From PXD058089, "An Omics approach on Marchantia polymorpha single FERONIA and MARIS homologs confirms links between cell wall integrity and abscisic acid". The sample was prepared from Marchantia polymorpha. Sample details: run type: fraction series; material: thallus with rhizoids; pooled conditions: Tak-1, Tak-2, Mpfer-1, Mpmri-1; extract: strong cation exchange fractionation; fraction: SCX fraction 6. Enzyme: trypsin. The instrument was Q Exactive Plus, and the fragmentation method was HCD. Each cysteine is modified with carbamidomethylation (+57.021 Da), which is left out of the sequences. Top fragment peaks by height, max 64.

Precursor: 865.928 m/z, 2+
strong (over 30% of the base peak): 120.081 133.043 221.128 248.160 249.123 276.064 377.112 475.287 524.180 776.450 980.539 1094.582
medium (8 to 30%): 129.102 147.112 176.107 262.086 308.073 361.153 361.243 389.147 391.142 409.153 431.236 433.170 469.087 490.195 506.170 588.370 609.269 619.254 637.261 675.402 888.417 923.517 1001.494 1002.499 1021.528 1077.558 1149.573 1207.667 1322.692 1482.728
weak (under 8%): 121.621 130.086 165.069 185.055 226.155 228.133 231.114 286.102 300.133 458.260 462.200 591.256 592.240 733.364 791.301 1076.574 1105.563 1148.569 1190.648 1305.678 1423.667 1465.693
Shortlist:
  FTCDINGFTSINLTK, almost certain
PTMs: only the fixed ones; Molecular formula: C76H119N19O25S; Calculated mass: 1729.8345 Da; Matched intensity: 81%; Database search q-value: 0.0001; Source protein: Adenylosuccinate synthetase, chloroplastic (PURA, A0A176VFQ6); Residues: 407-421; Species: Marchantia polymorpha; Measured neutral mass: 1729.841 Da
Identified fragments:
y1: 147.11
y2: 248.16
y3: 361.24
y4: 475.29
y5: 588.37
y6: 675.40
y7: 776.45
y8: 923.52
y9: 980.54
y10: 1094.58
y11: 1207.67
y12: 1322.69
y13: 1482.73
b2: 249.12
b3: 409.15
b4: 524.18
b5: 637.26
y1-H2O: 129.10
y1-NH3: 130.09
y4-NH3: 458.26
y10-H2O: 1076.57
y10-NH3: 1077.56
y11-NH3: 1190.65
b2-H2O: 231.11
b3-H2O: 391.14
b4-H2O: 506.17
b5-H2O: 619.25
b7-NH3: 791.30
a2: 221.13
a5: 609.27
internal-IN: 228.13
internal-TC: 262.09
internal-CD: 276.06
internal-TCD: 377.11
internal-CDI: 389.15
internal-TCDI: 490.20
imm F: 120.08
imm C(cam): 133.04